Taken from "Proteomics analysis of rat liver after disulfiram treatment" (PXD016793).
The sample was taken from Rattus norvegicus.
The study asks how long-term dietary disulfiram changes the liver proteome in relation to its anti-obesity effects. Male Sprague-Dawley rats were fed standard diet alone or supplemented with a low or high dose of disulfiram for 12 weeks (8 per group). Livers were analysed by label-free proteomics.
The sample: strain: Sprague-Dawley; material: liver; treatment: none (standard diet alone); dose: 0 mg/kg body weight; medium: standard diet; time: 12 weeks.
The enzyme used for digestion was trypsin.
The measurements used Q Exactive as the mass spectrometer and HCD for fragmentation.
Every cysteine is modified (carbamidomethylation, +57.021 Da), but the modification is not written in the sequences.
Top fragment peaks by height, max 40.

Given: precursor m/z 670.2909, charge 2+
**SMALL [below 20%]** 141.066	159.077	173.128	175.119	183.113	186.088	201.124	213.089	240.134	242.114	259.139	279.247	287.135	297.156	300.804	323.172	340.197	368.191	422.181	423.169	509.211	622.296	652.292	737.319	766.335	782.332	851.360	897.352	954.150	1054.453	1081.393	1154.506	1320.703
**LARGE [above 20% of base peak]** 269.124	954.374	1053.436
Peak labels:
  175.119 y1+
  422.181 y3+
  509.211 y4+
  622.296 y5+
  737.319 y6+
  897.352 y7+
  954.374 y8+
  1053.436 y9+
  186.088 b3+
  287.135 b4+
  269.124 b4-H2O+
  368.191 b5-H2O+
  259.139 a4+
  173.128 TV-CO internal
  183.113 TV-H2O internal
  201.124 TV internal
Peptide candidates:
1. GGATVGCDLSSCR	99%
Modified residues: only the fixed ones
Chemical formula: C50H86N18O21S2
Calculated mass: 1338.5656 Da
Matched intensity: 72%
Backbone bonds with an ion: 9 of 12
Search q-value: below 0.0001
Order not shown by the fragments: G1-A3, S11-C12